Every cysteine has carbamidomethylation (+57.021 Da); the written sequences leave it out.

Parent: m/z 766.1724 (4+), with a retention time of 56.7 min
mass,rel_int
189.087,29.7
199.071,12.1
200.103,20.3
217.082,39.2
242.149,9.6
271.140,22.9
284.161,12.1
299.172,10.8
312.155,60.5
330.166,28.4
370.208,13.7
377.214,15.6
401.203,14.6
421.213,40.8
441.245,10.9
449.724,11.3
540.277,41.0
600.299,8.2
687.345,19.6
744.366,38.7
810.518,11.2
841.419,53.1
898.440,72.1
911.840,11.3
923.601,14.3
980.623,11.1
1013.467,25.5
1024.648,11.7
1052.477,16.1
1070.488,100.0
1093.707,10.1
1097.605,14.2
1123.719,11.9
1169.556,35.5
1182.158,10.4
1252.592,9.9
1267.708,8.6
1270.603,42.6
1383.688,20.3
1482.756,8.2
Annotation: {"y3": 377.214, "y4": 540.277, "y5": 687.345, "y6": 744.366, "y7": 841.419, "y7(2+)": 421.213, "y8": 898.440, "y8(2+)": 449.724, "y9": 1013.467, "y10": 1070.488, "y11": 1169.556, "y12": 1270.603, "y13": 1383.688, "y14": 1482.756, "y23(2+)": 1182.158, "b2": 217.082, "b3": 330.166, "b4": 401.203, "b6": 600.299, "y10-18": 1052.477, "y12-18": 1252.592, "b2-18": 199.071, "b3-18": 312.155, "a2": 189.087, "int(AQ)": 200.103, "int(AVA)": 242.149, "int(AQA)": 271.140, "int(QAV)": 299.172, "int(AQAV)": 370.208}
Peptide call: DTIAQAVAVGLKQGKVVITVGDGPGFYTTR, confident
PTMs: none
Molecular formula: C137H225N37O42
Calculated mass: 3060.6608 Da
Precursor error: -0.1 ppm
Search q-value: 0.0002
Order not shown by the fragments: D1-T2, Q5-A6, A8-V16, T28-R30

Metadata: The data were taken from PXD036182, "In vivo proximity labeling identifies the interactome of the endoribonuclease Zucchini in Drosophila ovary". Sample: Drosophila melanogaster. Experimental condition: material: ovary; extract: streptavidin-enriched biotinylated peptides. Digestion protease: trypsin. Run on Orbitrap Eclipse, fragmented with HCD.